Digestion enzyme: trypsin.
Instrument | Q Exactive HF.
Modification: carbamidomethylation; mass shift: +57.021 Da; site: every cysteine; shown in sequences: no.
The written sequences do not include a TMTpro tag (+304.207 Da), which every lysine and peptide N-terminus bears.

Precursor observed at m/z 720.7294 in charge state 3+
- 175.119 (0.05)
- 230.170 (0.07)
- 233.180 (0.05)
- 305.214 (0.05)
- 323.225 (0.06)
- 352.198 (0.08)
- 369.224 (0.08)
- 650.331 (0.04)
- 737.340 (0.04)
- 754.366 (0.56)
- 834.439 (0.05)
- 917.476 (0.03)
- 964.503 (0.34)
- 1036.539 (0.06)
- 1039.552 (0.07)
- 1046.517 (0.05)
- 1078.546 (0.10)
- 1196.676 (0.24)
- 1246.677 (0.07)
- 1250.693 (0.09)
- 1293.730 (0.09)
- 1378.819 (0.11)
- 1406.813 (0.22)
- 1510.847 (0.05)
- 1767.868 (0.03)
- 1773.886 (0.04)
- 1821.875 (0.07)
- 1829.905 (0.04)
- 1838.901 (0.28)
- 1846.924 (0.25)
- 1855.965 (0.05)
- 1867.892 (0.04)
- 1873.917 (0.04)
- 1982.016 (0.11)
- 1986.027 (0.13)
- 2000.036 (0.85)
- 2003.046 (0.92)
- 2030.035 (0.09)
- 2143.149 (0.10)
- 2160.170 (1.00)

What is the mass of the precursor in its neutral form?
The calculation (m/z − 1.00728) × 3 returns 2159.166 Da.

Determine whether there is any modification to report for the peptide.
None.

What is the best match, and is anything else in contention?
SEEKNPIPQCPPR (almost certain)

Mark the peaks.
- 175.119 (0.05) y(1)
- 230.170 (0.07) ?
- 233.180 (0.05) ?
- 305.214 (0.05) intact tag
- 323.225 (0.06) ?
- 352.198 (0.08) y(3)-NH3
- 369.224 (0.08) y(3)
- 650.331 (0.04) b(3)
- 737.340 (0.04) y(6)-NH3
- 754.366 (0.56) y(6)
- 834.439 (0.05) ?
- 917.476 (0.03) ?
- 964.503 (0.34) y(8)
- 1036.539 (0.06) ?
- 1039.552 (0.07) ?
- 1046.517 (0.05) ?
- 1078.546 (0.10) y(9)
- 1196.676 (0.24) b(5)
- 1246.677 (0.07) ?
- 1250.693 (0.09) ?
- 1293.730 (0.09) b(6)
- 1378.819 (0.11) a(7)
- 1406.813 (0.22) b(7)
- 1510.847 (0.05) y(10)
- 1767.868 (0.03) ?
- 1773.886 (0.04) ?
- 1821.875 (0.07) ?
- 1829.905 (0.04) ?
- 1838.901 (0.28) ?
- 1846.924 (0.25) ?
- 1855.965 (0.05) ?
- 1867.892 (0.04) ?
- 1873.917 (0.04) ?
- 1982.016 (0.11) ?
- 1986.027 (0.13) ?
- 2000.036 (0.85) ?
- 2003.046 (0.92) ?
- 2030.035 (0.09) ?
- 2143.149 (0.10) ?
- 2160.170 (1.00) p

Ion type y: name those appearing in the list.
y1, y3, y6, y8, y9 and y10.